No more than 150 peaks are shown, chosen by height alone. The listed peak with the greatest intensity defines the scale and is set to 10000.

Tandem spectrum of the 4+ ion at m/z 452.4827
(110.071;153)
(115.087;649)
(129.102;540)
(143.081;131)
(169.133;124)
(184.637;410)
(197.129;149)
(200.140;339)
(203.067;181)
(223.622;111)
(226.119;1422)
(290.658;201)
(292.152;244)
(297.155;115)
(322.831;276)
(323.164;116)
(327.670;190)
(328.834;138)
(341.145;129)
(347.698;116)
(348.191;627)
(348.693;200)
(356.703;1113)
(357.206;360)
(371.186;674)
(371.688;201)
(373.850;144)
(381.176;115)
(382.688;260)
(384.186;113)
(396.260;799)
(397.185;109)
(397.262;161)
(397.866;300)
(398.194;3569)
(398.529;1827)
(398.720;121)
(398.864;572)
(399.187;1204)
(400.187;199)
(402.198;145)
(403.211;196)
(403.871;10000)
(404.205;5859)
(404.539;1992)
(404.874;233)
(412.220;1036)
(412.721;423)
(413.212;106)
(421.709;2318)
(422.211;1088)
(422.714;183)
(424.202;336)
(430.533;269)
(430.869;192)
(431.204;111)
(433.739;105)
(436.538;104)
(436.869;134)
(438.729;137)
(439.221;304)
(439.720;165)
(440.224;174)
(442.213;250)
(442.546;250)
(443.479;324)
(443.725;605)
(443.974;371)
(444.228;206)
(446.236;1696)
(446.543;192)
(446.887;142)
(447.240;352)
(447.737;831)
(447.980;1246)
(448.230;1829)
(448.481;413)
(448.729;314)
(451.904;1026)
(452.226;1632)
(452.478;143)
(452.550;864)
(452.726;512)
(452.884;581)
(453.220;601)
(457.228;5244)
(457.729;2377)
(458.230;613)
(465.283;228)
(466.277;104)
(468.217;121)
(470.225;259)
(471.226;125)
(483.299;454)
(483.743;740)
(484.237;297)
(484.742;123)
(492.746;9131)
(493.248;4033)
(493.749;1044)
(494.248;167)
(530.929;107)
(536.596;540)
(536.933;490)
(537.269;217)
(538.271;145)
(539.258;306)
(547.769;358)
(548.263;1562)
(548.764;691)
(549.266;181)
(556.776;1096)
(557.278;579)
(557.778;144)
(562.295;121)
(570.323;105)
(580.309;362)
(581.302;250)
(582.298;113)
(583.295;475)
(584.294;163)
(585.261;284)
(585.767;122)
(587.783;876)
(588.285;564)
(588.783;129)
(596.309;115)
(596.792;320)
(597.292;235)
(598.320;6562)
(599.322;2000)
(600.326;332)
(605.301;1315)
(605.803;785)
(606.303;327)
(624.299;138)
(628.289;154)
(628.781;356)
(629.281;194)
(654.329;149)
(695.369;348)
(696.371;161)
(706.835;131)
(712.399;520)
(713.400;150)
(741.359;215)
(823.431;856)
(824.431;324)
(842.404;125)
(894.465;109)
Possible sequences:
1. KAPVSDPQAATSAHPSSR 0.99
Mods: none
Formula: C75H123N25O27
Calculated mass: 1805.9020 Da
Precursor error: -0.2 ppm
Matched intensity: 78%
Backbone bonds with an ion: 12 of 17
Precursor neutral mass: 1805.902 Da
Stretches of unproven order: K1-A2, P3-V4, P15-R18
Peak annotations:
110.071 → imm(H)
115.087 → internal-AA-CO
143.081 → internal-AA
169.133 → internal-PV-CO
197.129 → internal-PV
200.140 → b2
203.067 → internal-SD
223.622 → y4²⁺
226.119 → internal-PQ
290.658 → b6-H2O²⁺
292.152 → y5²⁺
297.155 → internal-PQA
327.670 → y6²⁺
328.834 → y10³⁺
341.145 → internal-DPQ
348.191 → b7²⁺
348.693 → b7²⁺ M+1
371.186 → y7²⁺
371.688 → y7²⁺ M+1
396.260 → b4
397.185 → internal-TSAH
397.262 → b4 M+1
399.187 → internal-PVSD
400.187 → internal-PVSD M+1
403.211 → b8-H2O²⁺
403.871 → y12³⁺
404.205 → y12³⁺ M+1
404.539 → y12³⁺ M+2
404.874 → y12³⁺ M+3
412.220 → b8²⁺
412.721 → b8²⁺ M+1
421.709 → y8²⁺
422.211 → y8²⁺ M+1
422.714 → y8²⁺ M+2
438.729 → b9-H2O²⁺
439.221 → b9-NH3²⁺
439.720 → b9-NH3²⁺ M+1
440.224 → b9-NH3²⁺ M+2
442.213 → y13³⁺
442.546 → y13³⁺ M+1
446.236 → y4
447.240 → y4 M+1
447.737 → b9²⁺
447.980 → p-H2O⁴⁺
448.230 → p-NH3⁴⁺
448.481 → p-NH3⁴⁺ M+1
448.729 → p-NH3⁴⁺ M+2
457.228 → y9²⁺
457.729 → y9²⁺ M+1
458.230 → y9²⁺ M+2
465.283 → b5-H2O
483.743 → y10-H2O²⁺
484.237 → y10-NH3²⁺
484.742 → y10-NH3²⁺ M+1
492.746 → y10²⁺
493.248 → y10²⁺ M+1
493.749 → y10²⁺ M+2
494.248 → y10²⁺ M+3
536.596 → y16³⁺
536.933 → y16³⁺ M+1
537.269 → y16³⁺ M+2
547.769 → y11-H2O²⁺
548.263 → y11-NH3²⁺
548.764 → y11-NH3²⁺ M+1
549.266 → y11-NH3²⁺ M+2
556.776 → y11²⁺
557.278 → y11²⁺ M+1
557.778 → y11²⁺ M+2
570.323 → a6
580.309 → b6-H2O
583.295 → y5
584.294 → y5 M+1
596.792 → y12-NH3²⁺
597.292 → y12-NH3²⁺ M+1
598.320 → b6
599.322 → b6 M+1
600.326 → b6 M+2
605.301 → y12²⁺
605.803 → y12²⁺ M+1
606.303 → y12²⁺ M+2
624.299 → internal-PVSDPQ
654.329 → y6
695.369 → b7
696.371 → b7 M+1
741.359 → y7
823.431 → b8
824.431 → b8 M+1
842.404 → y8
894.465 → b9

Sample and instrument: Precursors were fragmented using HCD. Source: synthetic peptides.